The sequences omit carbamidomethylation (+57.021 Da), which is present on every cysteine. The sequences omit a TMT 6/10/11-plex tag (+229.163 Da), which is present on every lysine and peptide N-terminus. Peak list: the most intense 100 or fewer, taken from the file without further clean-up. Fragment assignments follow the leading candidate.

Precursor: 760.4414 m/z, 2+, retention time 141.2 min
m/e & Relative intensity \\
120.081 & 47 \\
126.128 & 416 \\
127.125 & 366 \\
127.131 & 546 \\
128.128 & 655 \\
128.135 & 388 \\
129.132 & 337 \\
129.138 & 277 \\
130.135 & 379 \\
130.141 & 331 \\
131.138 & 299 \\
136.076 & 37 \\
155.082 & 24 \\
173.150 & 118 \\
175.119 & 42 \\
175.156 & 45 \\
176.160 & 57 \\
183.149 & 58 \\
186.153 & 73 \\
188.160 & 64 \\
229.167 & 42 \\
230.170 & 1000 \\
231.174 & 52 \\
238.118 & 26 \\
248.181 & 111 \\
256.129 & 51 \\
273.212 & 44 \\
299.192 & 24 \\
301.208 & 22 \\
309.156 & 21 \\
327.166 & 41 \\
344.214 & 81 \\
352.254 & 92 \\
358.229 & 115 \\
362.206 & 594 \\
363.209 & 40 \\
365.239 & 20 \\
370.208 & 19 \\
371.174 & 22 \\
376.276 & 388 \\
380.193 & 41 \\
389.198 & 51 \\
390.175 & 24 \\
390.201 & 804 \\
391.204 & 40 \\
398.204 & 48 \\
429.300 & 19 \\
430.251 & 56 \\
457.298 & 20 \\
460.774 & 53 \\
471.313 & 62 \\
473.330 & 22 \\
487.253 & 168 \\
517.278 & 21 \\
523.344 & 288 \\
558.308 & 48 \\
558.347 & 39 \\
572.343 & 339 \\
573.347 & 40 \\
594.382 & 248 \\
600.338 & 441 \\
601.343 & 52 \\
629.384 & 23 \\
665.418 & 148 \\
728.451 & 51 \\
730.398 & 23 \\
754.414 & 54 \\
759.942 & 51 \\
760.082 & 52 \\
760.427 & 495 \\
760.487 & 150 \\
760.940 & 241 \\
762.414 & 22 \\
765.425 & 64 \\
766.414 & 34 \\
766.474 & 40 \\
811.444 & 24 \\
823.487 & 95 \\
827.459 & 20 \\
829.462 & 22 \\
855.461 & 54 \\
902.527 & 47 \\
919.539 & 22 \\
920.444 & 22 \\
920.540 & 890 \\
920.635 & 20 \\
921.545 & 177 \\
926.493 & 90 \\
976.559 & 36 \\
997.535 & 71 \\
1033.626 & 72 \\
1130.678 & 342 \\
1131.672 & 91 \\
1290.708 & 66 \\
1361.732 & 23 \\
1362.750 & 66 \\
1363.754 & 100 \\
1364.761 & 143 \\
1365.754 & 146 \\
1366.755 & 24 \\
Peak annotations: 120.081 = imm F, 126.128 = tag reporter, 127.125 = tag reporter, 127.131 = tag reporter, 128.128 = tag reporter, 128.135 = tag reporter, 129.132 = tag reporter, 129.138 = tag reporter, 130.135 = tag reporter, 130.141 = tag reporter, 131.138 = tag reporter, 155.082 = internal-PG, 230.170 = whole tag, 231.174 = whole tag isotope, 238.118 = internal-PGT-H2O, 256.129 = internal-PGT, 327.166 = internal-PGTA, 362.206 = a1, 363.209 = a1 isotope, 376.276 = y1, 390.201 = b1, 391.204 = b1 isotope, 398.204 = internal-PGTAA, 460.774 = y7++, 487.253 = b2, 523.344 = y2, 572.343 = a3, 573.347 = a3 isotope, 594.382 = y3, 600.338 = b3, 601.343 = b3 isotope, 665.418 = y4, 754.414 = b5, 766.474 = y5, 823.487 = y6, 855.461 = b6, 902.527 = y7-H2O, 920.540 = y7, 921.545 = y7 isotope, 926.493 = b7, 997.535 = b8, 1033.626 = y8, 1130.678 = y9, 1131.672 = y9 isotope
Ranked matches: {"CPLPGTAAFK": "99%"}
Mods: only the fixed ones; Formula: C64[13C]8H116N14[15N]2O17S; Share of listed intensity explained: 76%; Source protein: Latent-transforming growth factor beta-binding protein 1 (LTBP1, Q14766); Protein positions: 717-726; Precursor neutral mass: 1518.868 Da

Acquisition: The sample under study is from Homo sapiens. The peptides result from digestion with trypsin. Instrument used: Q Exactive. Fragmentation used: HCD.